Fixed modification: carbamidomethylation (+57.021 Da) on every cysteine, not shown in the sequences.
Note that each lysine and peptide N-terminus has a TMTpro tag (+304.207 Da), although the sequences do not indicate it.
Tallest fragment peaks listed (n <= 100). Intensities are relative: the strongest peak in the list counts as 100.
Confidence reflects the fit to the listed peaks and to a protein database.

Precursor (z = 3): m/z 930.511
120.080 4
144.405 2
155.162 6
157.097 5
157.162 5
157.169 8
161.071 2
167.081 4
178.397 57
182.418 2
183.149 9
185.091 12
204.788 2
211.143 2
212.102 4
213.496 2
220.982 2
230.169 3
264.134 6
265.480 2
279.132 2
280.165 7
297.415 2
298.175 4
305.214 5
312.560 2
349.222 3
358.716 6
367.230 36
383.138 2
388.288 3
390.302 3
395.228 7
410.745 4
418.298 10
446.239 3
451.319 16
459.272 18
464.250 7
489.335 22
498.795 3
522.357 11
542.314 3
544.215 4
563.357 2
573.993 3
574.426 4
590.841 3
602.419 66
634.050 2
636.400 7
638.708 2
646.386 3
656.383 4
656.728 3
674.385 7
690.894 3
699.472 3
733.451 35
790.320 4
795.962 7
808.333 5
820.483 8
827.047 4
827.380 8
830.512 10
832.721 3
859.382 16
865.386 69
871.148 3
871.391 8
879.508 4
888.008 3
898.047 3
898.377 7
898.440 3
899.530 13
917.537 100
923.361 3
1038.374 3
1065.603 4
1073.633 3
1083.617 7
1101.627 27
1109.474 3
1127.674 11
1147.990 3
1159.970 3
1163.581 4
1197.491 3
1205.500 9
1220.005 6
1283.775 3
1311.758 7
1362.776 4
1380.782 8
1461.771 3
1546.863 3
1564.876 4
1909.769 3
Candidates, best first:
* LALPMS(+79.97)PSPLSPSPIPSPNAK (near certain, 99%)
PTMs: phosphorylation on S6
Calculated monoisotopic mass: 2788.5095 Da
Share of listed intensity explained: 56%
Cleavages seen: 13 of 20
Protein match: Tumor necrosis factor receptor superfamily member 21 (TNFRSF21, O75509)
Residues: 509-529
Protein's organism: Homo sapiens
Order not fixed by the main ion series: S6-S11, P12-S13, P14-I15
Annotated peaks:
- 451.319: y1
- 522.357: y2
- 636.400: y3
- 733.451: y4
- 367.230: y4++
- 820.483: y5
- 410.745: y5++
- 917.537: y6
- 459.272: y6++
- 1127.674: y8
- 1311.758: y10
- 656.383: y10++
- 418.298: b1
- 489.335: b2
- 602.419: b3
- 699.472: b4
- 830.512: b5
- 358.716: y4-NH3++
- 690.894: y11-H2O++
- 795.962: y13-H2O++
- 888.008: y15-H2O++
- 899.530: b6-H3PO4
- 1083.617: b8-H3PO4
- 1163.581: b8-H2O
- 1380.782: b11-H3PO4
- 1564.876: b13-H3PO4
- 390.302: a1
- 574.426: a3
- 157.097: internal PS-CO
- 167.081: internal PS-H2O
- 183.149: internal LP-CO
- 185.091: internal PS
- 211.143: internal LP
- 212.102: internal PN
- 280.165: internal SPL-H2O
- 298.175: internal SPL
- 395.228: internal PSPL
- 305.214: tag ion

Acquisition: Organism of origin: Homo sapiens. Experimental condition: extract: phosphopeptide enrichment (Fe-NTA). Proteins were digested with trypsin. Which instrument and fragmentation? Orbitrap Fusion Lumos and HCD.